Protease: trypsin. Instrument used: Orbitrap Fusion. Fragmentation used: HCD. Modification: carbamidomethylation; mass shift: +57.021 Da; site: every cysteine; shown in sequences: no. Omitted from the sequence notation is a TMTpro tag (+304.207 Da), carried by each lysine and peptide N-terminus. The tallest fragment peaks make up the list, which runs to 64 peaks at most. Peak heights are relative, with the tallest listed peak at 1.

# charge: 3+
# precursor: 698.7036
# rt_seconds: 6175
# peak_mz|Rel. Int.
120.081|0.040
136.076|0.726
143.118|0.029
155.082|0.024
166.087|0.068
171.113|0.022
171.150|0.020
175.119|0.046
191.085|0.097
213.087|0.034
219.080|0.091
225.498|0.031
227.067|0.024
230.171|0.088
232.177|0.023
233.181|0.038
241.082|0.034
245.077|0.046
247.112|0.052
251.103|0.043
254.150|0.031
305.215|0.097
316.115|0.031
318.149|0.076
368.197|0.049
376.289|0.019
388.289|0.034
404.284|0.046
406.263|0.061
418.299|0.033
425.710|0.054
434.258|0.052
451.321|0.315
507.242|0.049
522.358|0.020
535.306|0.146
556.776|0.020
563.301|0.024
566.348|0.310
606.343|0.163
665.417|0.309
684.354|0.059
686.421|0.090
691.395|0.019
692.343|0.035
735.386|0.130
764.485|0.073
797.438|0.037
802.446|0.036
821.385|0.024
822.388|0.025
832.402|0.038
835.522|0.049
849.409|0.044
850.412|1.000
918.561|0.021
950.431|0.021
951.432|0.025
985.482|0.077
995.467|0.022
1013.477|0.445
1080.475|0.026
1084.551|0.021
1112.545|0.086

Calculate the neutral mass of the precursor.
2093.089 Da, where the mass equals 3 times (m/z − 1.00728).

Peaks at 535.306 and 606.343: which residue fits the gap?
The match is alanine (A): gap 71.037, residue mass 71.037.

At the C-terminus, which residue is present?
Lysine (K)

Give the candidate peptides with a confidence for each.
TEAEDYVM[Oxidation]AVVDK
Confidence in the match: firm, 99%

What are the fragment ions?
136.076 -> immonium Y, 143.118 -> internal AV-CO, 171.113 -> internal AV, 191.085 -> internal M[Oxidation]A-CO, 219.080 -> internal M[Oxidation]A, 227.067 -> internal ED-H2O, 245.077 -> internal ED, 247.112 -> internal VM[Oxidation], 305.215 -> whole tag, 316.115 -> internal AED, 318.149 -> internal VM[Oxidation]A, 406.263 -> b1, 451.321 -> y1, 535.306 -> b2, 566.348 -> y2, 606.343 -> b3, 665.417 -> y3, 735.386 -> b4, 764.485 -> y4, 832.402 -> b5-H2O, 835.522 -> y5, 850.412 -> b5, 918.561 -> y6-CH4SO, 985.482 -> a6, 995.467 -> b6-H2O, 1013.477 -> b6, 1084.551 -> a7, 1112.545 -> b7
Further peaks fit a co-eluting peptide: EEEEEELVDPLTTVR (3+, m/z 698.03): 175.119 -> y1, 563.301 -> b2, 686.421 -> y6, 692.343 -> b3, 821.385 -> b4, 950.431 -> b5